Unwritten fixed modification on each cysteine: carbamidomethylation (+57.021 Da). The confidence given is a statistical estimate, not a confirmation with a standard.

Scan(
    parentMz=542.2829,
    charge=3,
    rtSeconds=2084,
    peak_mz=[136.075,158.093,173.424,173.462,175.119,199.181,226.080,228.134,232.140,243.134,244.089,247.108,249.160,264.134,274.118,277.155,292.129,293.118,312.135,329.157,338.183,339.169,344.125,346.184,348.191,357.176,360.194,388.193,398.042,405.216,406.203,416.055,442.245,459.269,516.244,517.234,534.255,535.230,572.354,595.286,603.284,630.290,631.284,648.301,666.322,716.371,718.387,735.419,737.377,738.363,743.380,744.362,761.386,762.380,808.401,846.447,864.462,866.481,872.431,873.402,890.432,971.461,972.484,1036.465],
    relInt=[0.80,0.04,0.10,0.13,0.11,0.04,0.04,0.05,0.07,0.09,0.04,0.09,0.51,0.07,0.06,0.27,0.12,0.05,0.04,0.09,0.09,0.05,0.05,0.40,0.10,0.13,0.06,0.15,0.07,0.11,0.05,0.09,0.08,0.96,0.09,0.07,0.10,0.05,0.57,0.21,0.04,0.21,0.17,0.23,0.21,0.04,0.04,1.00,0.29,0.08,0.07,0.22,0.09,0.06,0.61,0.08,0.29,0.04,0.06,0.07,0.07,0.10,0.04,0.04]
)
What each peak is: 175.12 is y1+ | 232.14 is y2+ | 346.18 is y3+ | 459.27 is y4+ | 572.35 is y5+ | 735.42 is y6+ | 864.46 is y7+ | 292.13 is b2+ | 405.22 is b3+ | 534.26 is b4+ | 648.30 is b5+ | 761.39 is b6+ | 890.43 is b7+ | 158.09 is y1-NH3+ | 329.16 is y3-NH3+ | 442.25 is y4-NH3+ | 718.39 is y6-NH3+ | 846.45 is y7-H2O+ | 274.12 is b2-H2O+ | 388.19 is b3-NH3+ | 516.24 is b4-H2O+ | 517.23 is b4-NH3+ | 630.29 is b5-H2O+ | 631.28 is b5-NH3+ | 743.38 is b6-H2O+ | 744.36 is b6-NH3+ | 872.43 is b7-H2O+ | 873.40 is b7-NH3+ | 1036.47 is b8-NH3+ | 264.13 is a2+ | 228.13 is int(NI) | 243.13 is int(IE) | 339.17 is int(IEN-H2O) | 357.18 is int(IEN) | 136.08 is Imm-Y
Leading candidate: QYIENIEYLLNGR, 99%
Molecular formula: C73H113N19O23
Backbone bonds with an ion: 11 of 12
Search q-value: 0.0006
Measured neutral mass: 1623.827 Da
Probable second peptide in the scan: LYAAAGAEYR, 2+, precursor 542.78. Ions: 277.16 is b2+ | 338.18 is y2+ | 348.19 is b3+ | 595.29 is y5+ | 666.32 is y6+ | 808.40 is y8+ | 971.46 is y9+

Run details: Sample organism: Fusobacterium nucleatum subsp. nucleatum ATCC 23726. Recorded for this sample: strain: ATCC 23726. The proteins underwent trypsin digestion. Instrument used: Orbitrap Fusion. Fragmentation used: HCD.